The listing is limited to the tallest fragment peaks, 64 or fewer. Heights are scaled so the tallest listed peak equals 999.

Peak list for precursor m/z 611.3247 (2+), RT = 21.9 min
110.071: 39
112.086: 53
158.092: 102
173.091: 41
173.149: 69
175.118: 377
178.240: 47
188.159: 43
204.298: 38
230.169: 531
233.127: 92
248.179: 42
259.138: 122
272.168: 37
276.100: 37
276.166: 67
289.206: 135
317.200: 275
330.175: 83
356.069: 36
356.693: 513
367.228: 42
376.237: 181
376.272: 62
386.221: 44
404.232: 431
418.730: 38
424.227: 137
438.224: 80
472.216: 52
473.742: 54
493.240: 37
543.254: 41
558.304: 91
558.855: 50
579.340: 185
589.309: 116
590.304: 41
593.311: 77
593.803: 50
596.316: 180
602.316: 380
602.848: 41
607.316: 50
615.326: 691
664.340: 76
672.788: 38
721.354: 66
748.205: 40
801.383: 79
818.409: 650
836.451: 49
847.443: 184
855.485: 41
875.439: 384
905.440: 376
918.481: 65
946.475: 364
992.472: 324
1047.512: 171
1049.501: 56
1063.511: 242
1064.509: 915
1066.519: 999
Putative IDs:
#1 (+229.16)-SSPGGPYATR - almost certain, 99%
Mods: a TMT 6/10/11-plex tag on the N-terminus
Precursor error: -0.3 ppm
Bond coverage: 8 of 9
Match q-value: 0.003
Neutral mass: 1220.635 Da
Specificity: one end was not made by the enzyme
Residues whose order the peaks leave open: P6-Y7
Fragment assignments:
m/z 112.086: immonium R-NH3
m/z 158.092: y1-NH3
m/z 173.091: AT internal
m/z 175.118: y1
m/z 230.169: whole tag
m/z 259.138: y2-NH3
m/z 276.166: y2
m/z 289.206: a1
m/z 317.200: b1
m/z 330.175: y3-NH3
m/z 376.237: a2
m/z 386.221: b2-H2O
m/z 404.232: b2
m/z 472.216: PGGPY internal
m/z 493.240: y4-NH3
m/z 543.254: PGGPYA internal
m/z 558.304: b4
m/z 589.309: y5-H2O
m/z 602.316: parent-H2O++
m/z 607.316: y5
m/z 615.326: b5
m/z 664.340: y6
m/z 721.354: y7
m/z 801.383: y8-NH3
m/z 818.409: y8
m/z 847.443: a7
m/z 875.439: b7
m/z 905.440: y9
m/z 918.481: a8
m/z 946.475: b8

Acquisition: The sample analysed here came from Felis catus. The sample: material: kidney cortex. The digesting enzyme was trypsin. Acquired on Orbitrap Fusion Lumos.